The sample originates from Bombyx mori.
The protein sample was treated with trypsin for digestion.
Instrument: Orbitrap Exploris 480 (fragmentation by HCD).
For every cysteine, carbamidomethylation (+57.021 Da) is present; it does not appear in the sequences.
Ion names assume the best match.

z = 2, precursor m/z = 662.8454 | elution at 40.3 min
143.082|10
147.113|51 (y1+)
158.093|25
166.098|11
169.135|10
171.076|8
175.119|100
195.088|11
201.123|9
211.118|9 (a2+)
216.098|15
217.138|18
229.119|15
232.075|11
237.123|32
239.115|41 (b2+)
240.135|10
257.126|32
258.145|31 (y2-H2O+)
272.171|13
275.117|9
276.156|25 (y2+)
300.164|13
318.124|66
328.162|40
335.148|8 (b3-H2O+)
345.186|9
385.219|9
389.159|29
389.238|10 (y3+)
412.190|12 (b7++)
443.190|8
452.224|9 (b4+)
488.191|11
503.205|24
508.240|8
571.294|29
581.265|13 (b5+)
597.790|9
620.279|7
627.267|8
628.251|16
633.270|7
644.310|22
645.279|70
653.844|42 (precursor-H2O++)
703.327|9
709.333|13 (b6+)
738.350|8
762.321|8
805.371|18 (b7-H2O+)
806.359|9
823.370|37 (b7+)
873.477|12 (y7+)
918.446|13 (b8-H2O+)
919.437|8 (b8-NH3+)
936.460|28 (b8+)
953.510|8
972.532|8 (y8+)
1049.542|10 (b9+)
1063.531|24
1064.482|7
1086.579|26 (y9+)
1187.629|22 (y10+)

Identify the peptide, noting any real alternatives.
1. HTNVEQNLIEK	secure

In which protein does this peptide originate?
Endophilin-A (A0A8R2LXB7), residues 388 to 398 (not unique: other genes encoding it, 2).

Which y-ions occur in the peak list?
y1, y2, y3, y7, y8, y9 and y10.